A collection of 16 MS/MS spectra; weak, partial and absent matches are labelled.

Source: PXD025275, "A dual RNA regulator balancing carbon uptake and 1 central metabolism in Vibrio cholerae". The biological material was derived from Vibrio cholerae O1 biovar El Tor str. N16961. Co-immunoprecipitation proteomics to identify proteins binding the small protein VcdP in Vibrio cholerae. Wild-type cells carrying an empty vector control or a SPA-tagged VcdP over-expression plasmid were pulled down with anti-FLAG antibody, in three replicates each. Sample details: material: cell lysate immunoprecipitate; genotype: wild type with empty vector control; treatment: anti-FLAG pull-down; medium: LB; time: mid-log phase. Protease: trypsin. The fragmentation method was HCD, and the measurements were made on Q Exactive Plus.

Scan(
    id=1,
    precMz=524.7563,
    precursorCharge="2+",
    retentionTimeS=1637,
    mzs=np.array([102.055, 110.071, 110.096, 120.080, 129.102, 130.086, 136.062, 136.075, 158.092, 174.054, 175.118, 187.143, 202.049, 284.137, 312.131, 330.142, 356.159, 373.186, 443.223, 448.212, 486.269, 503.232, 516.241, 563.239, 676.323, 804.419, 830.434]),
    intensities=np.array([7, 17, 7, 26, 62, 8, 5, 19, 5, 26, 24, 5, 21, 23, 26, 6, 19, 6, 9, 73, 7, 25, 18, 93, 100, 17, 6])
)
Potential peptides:
* QLMISDADR (0.55)
Marked peaks: 158.092 [y1-NH3], 175.118 [y1], 356.159 [b3-NH3], 373.186 [b3], 486.269 [b4], 516.241 [precursor-NH3 2+], 563.239 [y5], 676.323 [y6]

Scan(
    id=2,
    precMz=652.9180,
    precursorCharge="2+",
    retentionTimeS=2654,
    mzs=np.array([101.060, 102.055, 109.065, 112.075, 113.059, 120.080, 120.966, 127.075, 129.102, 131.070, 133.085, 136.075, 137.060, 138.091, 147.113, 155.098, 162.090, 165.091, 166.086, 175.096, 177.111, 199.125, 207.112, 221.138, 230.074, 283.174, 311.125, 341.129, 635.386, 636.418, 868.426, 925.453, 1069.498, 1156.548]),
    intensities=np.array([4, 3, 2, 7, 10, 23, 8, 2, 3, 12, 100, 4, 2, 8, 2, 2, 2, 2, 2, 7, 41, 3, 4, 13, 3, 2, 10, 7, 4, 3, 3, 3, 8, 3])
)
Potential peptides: no peptide assigned

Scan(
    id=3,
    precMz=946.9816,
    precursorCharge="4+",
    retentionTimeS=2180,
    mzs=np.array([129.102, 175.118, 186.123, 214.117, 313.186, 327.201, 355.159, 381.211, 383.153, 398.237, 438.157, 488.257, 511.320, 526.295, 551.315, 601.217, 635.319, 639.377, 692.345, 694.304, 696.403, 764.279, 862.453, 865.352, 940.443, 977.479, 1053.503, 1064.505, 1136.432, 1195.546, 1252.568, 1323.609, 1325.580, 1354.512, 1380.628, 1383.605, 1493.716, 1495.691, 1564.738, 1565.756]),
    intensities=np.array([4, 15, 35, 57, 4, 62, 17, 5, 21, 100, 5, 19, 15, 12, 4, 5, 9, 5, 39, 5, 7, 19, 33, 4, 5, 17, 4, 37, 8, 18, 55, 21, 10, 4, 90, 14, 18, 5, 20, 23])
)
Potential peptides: no confident match

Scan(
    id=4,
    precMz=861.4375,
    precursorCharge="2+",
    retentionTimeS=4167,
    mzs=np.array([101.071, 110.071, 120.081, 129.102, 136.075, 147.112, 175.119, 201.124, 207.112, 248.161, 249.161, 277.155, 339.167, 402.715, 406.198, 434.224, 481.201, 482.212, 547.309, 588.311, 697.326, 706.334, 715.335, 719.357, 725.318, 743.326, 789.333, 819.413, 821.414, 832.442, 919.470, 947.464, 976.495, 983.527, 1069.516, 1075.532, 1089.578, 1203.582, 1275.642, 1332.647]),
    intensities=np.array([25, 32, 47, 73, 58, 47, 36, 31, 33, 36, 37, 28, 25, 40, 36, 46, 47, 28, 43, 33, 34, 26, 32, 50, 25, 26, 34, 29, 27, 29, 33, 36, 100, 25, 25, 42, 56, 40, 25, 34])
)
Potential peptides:
* LYELQQQINSQAMR (0.99)
Precursor error: +2.2 ppm
Protein: tRNA-2-methylthio-N(6)-dimethylallyladenosine synthase (miaB, Q9KTE0)
Taxon: Vibrio cholerae
Order not fixed by the main ion series: L1-Y2, N9-M13
Marked peaks: 101.071 [imm Q], 136.075 [imm Y], 175.119 [y1], 249.161 [a2], 277.155 [b2], 406.198 [b3], 706.334 [y6], 819.413 [y7], 947.464 [y8], 1075.532 [y9], 1203.582 [y10]
Another precursor seems to contribute: ISTSGGELGSLGDIGETK (2+), giving 147.112 [y1], 201.124 [b2], 248.161 [y2], 434.224 [y4], 547.309 [y5], 719.357 [y7], 832.442 [y8], 919.470 [y9], 976.495 [y10], 1089.578 [y11], 1275.642 [y13]

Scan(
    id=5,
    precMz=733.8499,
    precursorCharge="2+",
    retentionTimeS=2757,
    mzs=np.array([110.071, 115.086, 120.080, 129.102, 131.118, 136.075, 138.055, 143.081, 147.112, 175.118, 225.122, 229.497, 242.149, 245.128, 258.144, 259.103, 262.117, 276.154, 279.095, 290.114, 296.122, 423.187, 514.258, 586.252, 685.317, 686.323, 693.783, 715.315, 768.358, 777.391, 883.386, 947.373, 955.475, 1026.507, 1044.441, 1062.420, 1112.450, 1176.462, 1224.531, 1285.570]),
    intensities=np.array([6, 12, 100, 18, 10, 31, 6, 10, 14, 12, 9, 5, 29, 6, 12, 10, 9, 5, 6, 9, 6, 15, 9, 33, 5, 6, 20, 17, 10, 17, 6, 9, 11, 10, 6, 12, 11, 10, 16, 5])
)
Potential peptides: unknown

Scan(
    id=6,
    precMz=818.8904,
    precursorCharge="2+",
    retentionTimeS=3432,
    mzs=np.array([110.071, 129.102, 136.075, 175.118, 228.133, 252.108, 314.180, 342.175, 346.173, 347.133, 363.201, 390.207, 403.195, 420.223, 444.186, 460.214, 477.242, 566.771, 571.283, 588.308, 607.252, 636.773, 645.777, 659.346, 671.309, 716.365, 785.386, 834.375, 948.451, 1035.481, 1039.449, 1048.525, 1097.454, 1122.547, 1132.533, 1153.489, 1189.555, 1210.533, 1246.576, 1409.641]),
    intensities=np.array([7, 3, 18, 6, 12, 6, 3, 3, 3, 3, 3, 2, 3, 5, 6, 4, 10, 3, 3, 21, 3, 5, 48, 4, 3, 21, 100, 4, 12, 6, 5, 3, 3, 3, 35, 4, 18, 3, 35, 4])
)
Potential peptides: unidentified

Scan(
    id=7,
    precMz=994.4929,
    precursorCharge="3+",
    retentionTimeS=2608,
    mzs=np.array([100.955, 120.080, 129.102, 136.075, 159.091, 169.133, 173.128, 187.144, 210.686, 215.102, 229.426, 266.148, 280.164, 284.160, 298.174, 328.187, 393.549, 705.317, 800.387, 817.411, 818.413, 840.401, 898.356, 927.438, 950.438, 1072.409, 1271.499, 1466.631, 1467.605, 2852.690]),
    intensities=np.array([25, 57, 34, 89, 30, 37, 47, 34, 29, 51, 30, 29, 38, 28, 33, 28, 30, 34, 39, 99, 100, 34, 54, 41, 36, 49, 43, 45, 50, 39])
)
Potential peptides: no confident match

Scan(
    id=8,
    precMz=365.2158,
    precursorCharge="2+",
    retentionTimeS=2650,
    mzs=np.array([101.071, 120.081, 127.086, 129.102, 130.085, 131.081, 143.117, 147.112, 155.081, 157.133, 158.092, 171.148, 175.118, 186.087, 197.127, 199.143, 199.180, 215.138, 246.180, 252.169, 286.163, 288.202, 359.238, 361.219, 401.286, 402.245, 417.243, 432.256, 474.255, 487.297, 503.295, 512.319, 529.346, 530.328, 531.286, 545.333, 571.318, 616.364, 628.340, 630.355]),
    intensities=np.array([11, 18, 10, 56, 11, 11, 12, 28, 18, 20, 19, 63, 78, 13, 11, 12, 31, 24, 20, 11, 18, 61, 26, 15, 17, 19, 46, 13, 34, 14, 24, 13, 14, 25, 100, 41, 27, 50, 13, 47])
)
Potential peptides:
* PSSVALR (0.50)
* AVAEALR (0.10)
More than one peptide fits the precursor and some of the fragments.
Marked peaks (first sequence): 158.092 [y1-NH3], 175.118 [y1], 288.202 [y2], 359.238 [y3], 545.333 [y5]

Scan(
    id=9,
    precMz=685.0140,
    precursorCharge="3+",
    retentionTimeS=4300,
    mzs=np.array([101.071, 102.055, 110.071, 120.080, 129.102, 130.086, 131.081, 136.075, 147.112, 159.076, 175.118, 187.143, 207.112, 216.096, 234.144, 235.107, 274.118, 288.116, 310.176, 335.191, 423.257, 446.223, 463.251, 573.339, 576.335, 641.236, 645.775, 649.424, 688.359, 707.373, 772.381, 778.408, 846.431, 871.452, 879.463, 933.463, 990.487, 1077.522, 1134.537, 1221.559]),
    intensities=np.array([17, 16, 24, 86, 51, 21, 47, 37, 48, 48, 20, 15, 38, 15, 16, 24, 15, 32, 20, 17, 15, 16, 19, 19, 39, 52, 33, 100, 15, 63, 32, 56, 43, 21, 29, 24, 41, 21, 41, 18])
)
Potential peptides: none found

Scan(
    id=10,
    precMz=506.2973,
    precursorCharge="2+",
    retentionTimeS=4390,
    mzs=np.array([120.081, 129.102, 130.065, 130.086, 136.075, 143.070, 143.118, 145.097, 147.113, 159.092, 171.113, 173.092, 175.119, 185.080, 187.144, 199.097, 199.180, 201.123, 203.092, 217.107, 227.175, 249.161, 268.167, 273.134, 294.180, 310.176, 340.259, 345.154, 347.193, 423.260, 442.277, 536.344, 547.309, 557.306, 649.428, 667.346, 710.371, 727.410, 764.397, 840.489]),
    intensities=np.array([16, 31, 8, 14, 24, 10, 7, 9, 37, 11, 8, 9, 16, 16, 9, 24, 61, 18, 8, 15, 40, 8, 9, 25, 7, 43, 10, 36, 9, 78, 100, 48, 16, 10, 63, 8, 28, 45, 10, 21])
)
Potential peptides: none found

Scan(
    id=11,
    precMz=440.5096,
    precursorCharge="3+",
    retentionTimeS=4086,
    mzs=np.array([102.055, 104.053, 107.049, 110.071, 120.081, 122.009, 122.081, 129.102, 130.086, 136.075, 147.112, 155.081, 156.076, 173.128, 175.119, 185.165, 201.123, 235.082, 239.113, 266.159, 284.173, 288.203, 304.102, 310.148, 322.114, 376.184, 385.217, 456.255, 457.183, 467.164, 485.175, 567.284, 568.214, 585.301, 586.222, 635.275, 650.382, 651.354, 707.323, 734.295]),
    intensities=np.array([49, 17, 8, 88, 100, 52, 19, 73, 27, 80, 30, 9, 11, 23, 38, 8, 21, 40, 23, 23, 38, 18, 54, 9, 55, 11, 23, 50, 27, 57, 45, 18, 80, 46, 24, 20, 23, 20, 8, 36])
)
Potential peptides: unidentified

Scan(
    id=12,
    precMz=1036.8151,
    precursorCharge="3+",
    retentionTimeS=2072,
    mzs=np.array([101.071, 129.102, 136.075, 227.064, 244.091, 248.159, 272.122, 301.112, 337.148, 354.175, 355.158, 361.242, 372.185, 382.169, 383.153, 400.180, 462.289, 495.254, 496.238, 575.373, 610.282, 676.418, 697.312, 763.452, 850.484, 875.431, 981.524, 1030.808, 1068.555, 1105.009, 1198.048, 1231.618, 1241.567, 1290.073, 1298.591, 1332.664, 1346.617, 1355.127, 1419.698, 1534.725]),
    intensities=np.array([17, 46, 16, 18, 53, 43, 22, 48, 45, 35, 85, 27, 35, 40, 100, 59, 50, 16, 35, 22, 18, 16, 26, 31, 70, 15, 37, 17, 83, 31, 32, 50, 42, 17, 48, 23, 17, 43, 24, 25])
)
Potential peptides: unidentified

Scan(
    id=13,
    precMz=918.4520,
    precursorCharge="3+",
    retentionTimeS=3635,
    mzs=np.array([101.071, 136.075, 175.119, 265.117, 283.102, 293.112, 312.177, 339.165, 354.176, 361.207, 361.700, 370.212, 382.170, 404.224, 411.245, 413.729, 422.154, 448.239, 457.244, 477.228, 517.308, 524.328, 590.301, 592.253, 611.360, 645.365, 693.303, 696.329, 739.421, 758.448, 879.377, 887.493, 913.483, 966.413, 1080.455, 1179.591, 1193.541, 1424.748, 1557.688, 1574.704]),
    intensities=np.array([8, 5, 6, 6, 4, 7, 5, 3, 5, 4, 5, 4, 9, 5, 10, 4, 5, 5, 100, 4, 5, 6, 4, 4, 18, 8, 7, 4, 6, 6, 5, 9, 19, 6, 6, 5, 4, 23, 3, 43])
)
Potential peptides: not identified

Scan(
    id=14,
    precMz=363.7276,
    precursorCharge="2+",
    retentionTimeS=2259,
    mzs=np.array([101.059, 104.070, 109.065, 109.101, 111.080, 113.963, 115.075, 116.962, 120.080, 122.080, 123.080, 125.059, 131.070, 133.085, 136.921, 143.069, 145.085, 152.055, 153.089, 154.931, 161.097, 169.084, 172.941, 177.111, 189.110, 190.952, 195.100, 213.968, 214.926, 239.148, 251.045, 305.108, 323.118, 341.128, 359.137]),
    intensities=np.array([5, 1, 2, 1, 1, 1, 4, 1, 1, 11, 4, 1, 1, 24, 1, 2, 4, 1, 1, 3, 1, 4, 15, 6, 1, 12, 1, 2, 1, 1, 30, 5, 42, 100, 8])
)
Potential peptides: unknown

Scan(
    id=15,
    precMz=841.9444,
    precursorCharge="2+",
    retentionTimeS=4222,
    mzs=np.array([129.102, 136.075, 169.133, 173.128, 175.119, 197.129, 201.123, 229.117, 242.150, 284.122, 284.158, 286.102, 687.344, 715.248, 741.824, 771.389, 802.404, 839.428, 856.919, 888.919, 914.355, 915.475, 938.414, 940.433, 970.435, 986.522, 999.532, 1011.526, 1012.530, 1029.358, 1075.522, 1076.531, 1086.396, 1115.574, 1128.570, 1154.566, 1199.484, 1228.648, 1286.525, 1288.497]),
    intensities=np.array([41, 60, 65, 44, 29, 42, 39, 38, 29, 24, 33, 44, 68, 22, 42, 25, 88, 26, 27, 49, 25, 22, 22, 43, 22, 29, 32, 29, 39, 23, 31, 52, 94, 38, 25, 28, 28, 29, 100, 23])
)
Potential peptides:
* LQAELEGAALPQSPMK (0.75)
Marked peaks: 129.102 [y1-H2O], 242.150 [b2], 687.344 [y6], 999.532 [y10], 1128.570 [y11]

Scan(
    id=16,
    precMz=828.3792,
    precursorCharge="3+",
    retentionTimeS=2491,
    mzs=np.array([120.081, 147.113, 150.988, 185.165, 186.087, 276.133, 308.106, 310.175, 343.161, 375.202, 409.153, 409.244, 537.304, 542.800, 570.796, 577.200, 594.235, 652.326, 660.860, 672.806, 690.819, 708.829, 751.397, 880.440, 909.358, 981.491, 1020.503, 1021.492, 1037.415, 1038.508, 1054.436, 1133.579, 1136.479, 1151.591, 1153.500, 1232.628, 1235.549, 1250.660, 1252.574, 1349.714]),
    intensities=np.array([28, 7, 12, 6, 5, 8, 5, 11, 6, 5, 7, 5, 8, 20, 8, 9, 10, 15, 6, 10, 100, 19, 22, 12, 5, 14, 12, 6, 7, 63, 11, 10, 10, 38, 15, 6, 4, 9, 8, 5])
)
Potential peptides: none found